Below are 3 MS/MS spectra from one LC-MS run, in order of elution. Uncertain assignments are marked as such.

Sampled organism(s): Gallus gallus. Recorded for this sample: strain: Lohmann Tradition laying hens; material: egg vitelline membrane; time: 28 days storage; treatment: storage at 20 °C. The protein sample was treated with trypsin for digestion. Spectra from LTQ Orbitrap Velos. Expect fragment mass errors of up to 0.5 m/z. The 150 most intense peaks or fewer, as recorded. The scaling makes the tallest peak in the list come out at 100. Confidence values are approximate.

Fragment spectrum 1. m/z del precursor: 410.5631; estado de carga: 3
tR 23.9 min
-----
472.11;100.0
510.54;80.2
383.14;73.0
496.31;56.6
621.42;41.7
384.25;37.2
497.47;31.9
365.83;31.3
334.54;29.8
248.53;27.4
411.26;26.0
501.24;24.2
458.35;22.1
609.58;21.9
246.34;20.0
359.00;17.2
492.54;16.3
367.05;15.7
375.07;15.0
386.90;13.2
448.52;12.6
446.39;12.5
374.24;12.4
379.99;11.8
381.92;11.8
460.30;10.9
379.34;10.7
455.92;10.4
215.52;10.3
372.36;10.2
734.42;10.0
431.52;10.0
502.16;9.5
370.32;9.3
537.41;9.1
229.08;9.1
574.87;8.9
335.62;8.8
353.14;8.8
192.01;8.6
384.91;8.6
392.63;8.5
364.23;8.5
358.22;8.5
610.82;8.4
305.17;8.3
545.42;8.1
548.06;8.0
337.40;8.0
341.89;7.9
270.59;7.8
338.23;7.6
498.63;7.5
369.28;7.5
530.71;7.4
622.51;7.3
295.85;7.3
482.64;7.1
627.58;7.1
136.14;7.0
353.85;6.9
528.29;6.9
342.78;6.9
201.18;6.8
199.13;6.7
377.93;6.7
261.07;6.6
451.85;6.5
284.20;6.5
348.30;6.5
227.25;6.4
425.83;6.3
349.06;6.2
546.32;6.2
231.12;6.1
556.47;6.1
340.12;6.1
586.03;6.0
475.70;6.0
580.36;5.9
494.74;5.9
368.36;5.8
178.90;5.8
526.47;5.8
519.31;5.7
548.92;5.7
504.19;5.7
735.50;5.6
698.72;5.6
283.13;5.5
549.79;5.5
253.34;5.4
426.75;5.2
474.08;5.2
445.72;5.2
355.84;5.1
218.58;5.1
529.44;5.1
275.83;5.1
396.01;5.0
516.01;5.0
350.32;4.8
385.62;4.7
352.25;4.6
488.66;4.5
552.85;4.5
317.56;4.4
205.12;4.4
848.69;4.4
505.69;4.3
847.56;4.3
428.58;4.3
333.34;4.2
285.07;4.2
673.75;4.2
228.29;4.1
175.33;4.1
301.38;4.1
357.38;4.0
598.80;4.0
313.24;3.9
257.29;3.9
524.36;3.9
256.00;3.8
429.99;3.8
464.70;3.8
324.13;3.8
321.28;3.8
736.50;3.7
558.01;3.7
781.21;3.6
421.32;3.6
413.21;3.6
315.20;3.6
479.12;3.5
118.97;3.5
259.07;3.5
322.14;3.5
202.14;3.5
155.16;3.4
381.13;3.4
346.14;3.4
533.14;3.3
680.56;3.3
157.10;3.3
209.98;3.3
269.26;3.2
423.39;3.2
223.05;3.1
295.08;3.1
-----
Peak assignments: Y immonium = 136.14; y2+ = 246.34; y5++ = 305.17; y3+ = 383.14; y6++ = 386.90; b4+ = 458.35; y4+ = 496.31; y9++ = 537.41; y5+ = 609.58; b5+ = 621.42; b5+ isotope = 622.51; b6+ = 734.42; b6+ isotope = 735.50; b7+ = 847.56
Best candidate: RDSVYILHAR (0.99)
PTMs: none

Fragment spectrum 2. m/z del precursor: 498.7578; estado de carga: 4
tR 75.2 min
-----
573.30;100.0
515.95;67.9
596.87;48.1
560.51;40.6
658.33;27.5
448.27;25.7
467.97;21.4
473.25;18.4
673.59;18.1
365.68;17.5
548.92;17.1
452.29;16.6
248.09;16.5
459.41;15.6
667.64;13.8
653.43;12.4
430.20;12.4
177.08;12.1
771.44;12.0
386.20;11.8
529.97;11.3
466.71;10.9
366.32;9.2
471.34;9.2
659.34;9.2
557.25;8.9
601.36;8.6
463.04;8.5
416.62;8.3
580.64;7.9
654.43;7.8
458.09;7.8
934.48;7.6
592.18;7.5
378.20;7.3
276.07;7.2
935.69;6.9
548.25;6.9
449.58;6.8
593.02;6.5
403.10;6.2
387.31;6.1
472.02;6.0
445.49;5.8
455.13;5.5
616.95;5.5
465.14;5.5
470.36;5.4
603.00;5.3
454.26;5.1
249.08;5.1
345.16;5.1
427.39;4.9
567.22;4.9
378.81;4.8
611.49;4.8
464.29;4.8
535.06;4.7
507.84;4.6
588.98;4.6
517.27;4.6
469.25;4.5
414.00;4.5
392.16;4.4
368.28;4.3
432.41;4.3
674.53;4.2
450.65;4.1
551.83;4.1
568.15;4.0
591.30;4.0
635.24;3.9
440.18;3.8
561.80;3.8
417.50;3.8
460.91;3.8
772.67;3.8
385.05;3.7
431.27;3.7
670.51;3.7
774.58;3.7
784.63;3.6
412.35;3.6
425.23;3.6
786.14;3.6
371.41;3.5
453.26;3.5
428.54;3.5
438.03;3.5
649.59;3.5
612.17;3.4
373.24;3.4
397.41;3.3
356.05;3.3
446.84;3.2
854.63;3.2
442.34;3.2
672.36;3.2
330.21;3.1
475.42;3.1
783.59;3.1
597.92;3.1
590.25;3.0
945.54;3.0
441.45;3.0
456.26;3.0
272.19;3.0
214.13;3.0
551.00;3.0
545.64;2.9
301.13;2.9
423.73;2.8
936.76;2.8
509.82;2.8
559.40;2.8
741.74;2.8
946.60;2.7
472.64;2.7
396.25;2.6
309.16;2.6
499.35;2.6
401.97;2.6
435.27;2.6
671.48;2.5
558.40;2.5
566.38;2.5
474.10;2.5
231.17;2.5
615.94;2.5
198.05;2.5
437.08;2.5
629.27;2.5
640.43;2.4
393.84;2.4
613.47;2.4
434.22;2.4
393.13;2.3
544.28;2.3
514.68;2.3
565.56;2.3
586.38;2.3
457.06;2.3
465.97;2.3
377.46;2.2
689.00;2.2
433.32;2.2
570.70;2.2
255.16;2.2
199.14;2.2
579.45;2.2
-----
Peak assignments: a3+ = 248.09; y6++ = 386.20; b7++ = 416.62; b4-H2O+ = 430.20; b4-H2O+ isotope = 431.27; b4+ = 448.27; y7++ = 467.97; b8++ = 473.25; y12+++ = 515.95; b9++ = 529.97; y4+ = 557.25; y4+ isotope = 558.40; y13+++ = 573.30; y5+ = 658.33; y5+ isotope = 659.34; y6+ = 771.44; y7+ = 934.48; b8+ = 945.54
Best candidate: FAGD[Carbamidomethyl]NRNLIYITC[Carbamidomethyl]HLK (0.70)

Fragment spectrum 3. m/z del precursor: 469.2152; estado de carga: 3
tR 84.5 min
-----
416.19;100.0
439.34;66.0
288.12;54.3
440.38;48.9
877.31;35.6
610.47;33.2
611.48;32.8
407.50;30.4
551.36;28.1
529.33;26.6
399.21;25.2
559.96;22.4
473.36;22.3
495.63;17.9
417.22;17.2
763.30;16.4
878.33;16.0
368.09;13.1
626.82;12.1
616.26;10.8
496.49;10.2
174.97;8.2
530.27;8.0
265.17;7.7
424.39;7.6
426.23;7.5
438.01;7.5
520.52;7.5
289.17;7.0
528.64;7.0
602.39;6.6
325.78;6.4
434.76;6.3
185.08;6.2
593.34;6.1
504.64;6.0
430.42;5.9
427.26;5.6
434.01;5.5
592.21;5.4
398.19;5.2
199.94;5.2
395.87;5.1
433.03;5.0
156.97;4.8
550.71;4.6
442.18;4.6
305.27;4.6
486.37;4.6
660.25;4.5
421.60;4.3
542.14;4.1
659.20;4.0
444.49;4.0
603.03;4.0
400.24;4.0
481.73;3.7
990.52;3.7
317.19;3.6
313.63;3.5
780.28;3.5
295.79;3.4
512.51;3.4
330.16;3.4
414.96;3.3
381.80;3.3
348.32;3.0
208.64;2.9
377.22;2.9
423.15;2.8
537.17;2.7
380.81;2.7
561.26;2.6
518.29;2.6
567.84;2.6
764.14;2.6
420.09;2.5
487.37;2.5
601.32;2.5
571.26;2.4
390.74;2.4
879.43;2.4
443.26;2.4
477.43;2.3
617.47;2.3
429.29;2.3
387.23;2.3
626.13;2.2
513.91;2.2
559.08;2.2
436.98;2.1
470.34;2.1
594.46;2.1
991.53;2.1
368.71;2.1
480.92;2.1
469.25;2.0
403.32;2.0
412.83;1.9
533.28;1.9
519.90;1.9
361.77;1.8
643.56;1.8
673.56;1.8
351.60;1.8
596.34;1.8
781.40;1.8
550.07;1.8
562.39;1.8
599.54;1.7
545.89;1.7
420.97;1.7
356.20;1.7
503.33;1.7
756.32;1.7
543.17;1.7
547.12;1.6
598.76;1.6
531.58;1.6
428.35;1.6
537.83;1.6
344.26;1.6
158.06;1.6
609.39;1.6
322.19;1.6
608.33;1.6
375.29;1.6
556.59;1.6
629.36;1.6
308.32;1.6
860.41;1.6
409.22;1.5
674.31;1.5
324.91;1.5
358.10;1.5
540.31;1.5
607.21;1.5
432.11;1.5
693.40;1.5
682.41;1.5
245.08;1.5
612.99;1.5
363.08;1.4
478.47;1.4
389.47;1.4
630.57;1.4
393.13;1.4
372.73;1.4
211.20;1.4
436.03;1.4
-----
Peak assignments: y1+ = 174.97; b2+ = 185.08; y2+ = 288.12; y3-NH3+ = 399.21; y3-NH3+ isotope = 400.24; y3+ = 416.19; y3+ isotope = 417.22; b7++ = 439.34; b8++ = 495.63; y4+ = 529.33; y4+ isotope = 530.27; b9++ = 559.96; b5+ or b10++ = 616.26; b6+ = 763.30; b6+ isotope = 764.14; b7+ = 877.31; b7+ isotope = 878.33
Best candidate: SPYEDFNIQIR + an aluminium ion in place of three protons (+23.958 Da) (site open) (0.90)